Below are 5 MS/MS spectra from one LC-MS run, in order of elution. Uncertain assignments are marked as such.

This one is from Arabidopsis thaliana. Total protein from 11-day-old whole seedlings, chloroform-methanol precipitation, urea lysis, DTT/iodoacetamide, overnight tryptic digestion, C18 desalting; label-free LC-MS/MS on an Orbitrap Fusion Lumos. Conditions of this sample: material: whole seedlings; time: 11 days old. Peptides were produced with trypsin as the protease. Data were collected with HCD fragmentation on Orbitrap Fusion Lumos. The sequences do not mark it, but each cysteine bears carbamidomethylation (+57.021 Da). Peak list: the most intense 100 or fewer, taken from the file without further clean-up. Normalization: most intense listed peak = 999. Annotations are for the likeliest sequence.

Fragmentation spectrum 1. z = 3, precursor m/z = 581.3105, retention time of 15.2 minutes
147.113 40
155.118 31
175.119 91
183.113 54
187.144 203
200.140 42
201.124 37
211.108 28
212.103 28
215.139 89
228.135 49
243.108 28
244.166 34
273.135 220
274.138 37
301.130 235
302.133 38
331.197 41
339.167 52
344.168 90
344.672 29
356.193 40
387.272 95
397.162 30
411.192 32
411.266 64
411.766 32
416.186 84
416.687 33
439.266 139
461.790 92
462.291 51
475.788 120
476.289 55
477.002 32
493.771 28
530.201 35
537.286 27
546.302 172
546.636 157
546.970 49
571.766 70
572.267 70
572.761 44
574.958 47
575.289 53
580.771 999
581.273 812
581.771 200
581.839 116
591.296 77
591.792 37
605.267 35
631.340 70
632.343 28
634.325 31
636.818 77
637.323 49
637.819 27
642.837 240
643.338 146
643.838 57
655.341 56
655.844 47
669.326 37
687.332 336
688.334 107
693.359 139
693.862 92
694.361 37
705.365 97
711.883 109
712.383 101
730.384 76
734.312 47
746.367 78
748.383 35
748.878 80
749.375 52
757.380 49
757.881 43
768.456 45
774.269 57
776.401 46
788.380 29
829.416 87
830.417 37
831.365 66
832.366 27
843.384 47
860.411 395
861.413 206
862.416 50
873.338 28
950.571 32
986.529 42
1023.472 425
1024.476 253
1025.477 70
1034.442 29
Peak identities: y1 (147.11); a2 (200.14); b2-NH3 (211.11); b2 (228.14); b3-NH3 (339.17); b3 (356.19); y11(2+) (493.77); y12(2+) (537.29); parent-H2O(3+) (574.96); parent-H2O(3+) 13C (575.29); y14-NH3(2+) (634.33); y14(2+) (642.84); y14(2+) 13C (643.34); y14(2+) 13C2 (643.84); y15(2+) (693.36); y15(2+) 13C (693.86); y15(2+) 13C2 (694.36); y8 (705.37); y16-H2O(2+) (748.38); y16-NH3(2+) (748.88); y16-NH3(2+) 13C (749.38); y16(2+) (757.38); y16(2+) 13C (757.88); y9 (776.40); y11 (986.53)
Proposed peptide: LNQTPNSPLAGGSSGGRK selected as M+1
Chance of being right: 0.90
Modified residues: none
Elemental formula: C71H121N25O26
Order not shown by the fragments: L1-N2, P5-N6, P8-L9, G11-R17

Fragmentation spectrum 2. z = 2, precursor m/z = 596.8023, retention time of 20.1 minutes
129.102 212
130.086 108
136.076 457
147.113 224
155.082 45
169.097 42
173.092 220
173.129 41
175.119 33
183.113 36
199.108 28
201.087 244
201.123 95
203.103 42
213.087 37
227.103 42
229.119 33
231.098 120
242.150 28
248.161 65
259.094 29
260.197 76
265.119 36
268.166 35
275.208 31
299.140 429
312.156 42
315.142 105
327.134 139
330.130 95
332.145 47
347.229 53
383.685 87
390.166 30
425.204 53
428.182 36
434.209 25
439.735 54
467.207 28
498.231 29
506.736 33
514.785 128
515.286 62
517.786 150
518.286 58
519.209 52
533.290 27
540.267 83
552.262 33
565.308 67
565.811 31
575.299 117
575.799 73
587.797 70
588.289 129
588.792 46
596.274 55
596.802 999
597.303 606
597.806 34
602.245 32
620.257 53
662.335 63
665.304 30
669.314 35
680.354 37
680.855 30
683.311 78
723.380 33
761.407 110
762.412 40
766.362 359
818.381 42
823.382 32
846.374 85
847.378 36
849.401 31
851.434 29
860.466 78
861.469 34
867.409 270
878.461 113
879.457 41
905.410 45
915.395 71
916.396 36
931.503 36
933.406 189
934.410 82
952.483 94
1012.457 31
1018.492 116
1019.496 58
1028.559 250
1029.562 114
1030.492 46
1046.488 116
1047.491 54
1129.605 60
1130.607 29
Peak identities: y1-H2O (129.10); y1-NH3 (130.09); immonium Y (136.08); y1 (147.11); y2 (260.20); b2 (315.14); y3 (347.23); y8(2+) (439.74); b8(2+) (467.21); y9(2+) (517.79); y9(2+) 13C (518.29); parent-H2O(2+) (587.80); parent-NH3(2+) (588.29); parent-NH3(2+) 13C (588.79); parent(2+) (596.80); parent(2+) 13C (597.30); parent(2+) 13C2 (597.81); b6-H2O (665.30); b6 (683.31); a7 (818.38); b7 (846.37); b7 13C (847.38); y8 (878.46); y8 13C (879.46); a8 (905.41); b8-H2O (915.40); b8-H2O 13C (916.40); b8 (933.41); b8 13C (934.41); a9 (1018.49); a9 13C (1019.50); b9 (1046.49); b9 13C (1047.49)
Proposed peptide: (carb)-DRPPSSYSLK
Chance of being right: 0.70

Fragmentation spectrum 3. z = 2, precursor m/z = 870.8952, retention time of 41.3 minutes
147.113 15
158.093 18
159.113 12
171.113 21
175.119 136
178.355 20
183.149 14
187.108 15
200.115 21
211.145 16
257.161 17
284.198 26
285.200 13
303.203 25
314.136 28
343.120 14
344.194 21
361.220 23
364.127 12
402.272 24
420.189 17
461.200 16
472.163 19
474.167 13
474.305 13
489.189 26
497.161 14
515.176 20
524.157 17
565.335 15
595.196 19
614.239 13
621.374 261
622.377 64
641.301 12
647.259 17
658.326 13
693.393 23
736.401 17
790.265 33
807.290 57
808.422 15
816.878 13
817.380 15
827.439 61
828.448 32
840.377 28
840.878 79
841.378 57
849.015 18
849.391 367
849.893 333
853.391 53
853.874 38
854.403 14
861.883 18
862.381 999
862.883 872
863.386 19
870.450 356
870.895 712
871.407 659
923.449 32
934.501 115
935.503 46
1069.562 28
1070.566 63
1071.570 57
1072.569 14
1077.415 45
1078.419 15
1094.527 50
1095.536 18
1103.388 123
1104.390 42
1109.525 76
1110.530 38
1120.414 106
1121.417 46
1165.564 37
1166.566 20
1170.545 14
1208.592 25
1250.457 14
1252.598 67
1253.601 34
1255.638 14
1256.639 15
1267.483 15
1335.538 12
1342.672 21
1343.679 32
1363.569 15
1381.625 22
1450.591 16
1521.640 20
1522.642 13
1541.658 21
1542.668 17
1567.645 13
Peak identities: y1-NH3 (158.09); SV-CO internal (159.11); y1 (175.12); SV internal (187.11); b1 (200.12); y2-NH3 (257.16); PTD internal (314.14); b2-NH3 (343.12); y3-NH3 (344.19); y3 (361.22); b3-NH3 (472.16); CPTD internal (474.17); y4 (474.31); b3 (489.19); y5 (621.37); y5 13C (622.38); b5 (647.26); y6 (736.40); b6-NH3 (790.27); b6 (807.29); parent-H2O(2+) (861.88); parent-NH3(2+) (862.38); parent-NH3(2+) 13C (862.88); parent-NH3(2+) 13C2 (863.39); parent(2+) (870.90); y8 (934.50); y8 13C (935.50); y9 (1094.53); y9 13C (1095.54); b9-NH3 (1103.39); b9-NH3 13C (1104.39); b9 (1120.41); b9 13C (1121.42); y10 (1165.56); y10 13C (1166.57); b10-NH3 (1250.46); y11 (1252.60); y11 13C (1253.60); b10 (1267.48)
Proposed peptide: (carb)-RCESACPTDFLSVR
Chance of being right: 0.90
Modified residues: carbamylation on the N-terminus
Elemental formula: C70H113N23O25S2
Error: +2.2 ppm
Order not shown by the fragments: C2-E3, P7-T8, S12-V13

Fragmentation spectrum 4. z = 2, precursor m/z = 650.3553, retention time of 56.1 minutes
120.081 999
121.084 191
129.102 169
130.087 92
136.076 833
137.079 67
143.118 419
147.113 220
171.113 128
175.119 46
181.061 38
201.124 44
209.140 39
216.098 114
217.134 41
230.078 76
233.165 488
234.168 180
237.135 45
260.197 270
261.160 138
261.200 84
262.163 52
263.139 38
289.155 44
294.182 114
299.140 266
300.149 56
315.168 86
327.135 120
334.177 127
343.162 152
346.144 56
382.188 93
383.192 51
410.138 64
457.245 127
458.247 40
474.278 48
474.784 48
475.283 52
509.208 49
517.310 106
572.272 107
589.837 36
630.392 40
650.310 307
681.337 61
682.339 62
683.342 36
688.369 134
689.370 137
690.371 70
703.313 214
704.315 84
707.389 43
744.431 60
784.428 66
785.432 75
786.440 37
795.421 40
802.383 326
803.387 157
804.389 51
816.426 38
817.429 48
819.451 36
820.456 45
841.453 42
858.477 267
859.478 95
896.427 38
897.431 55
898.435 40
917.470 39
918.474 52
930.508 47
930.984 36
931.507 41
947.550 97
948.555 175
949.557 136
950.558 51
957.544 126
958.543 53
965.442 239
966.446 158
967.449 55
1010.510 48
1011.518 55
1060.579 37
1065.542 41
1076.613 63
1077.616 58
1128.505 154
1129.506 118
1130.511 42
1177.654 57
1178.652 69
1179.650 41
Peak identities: y1 (175.12); b2 (230.08); a3 (315.17); b3 (343.16); y5 (517.31); y6 (630.39); y7 (744.43); y8-NH3 (841.45); y8 (858.48); y8 13C (859.48); y9 (957.54); y9 13C (958.54)
Proposed peptide: (carb)-ADLVNNLGTIAR
Chance of being right: 0.35

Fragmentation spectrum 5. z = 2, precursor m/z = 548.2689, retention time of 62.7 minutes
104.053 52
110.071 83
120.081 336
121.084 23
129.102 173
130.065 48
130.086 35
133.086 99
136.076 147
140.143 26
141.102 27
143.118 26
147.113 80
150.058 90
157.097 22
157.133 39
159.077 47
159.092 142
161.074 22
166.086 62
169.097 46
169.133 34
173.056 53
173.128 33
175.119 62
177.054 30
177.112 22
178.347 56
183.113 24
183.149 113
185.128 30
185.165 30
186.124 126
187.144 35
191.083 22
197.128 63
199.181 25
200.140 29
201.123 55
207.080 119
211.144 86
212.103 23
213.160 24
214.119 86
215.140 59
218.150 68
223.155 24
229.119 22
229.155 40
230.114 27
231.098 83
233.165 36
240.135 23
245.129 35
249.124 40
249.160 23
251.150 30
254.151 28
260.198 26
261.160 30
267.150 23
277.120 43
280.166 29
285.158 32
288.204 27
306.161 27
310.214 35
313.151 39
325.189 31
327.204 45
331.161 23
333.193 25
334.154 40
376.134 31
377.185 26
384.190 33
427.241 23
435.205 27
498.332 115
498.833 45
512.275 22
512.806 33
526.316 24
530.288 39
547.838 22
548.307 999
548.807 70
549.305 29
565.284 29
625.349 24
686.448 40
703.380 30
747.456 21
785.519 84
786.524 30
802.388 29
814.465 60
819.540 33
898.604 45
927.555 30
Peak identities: immonium M (104.05); immonium F (120.08); immonium F 13C (121.08); y1 (150.06); immonium W (159.09); a2 (186.12); y2 (207.08); b2 (214.12); b3 (327.20); TQF internal (377.19); b6 (703.38)
Proposed peptide: NVLTQFWGM
Chance of being right: 0.55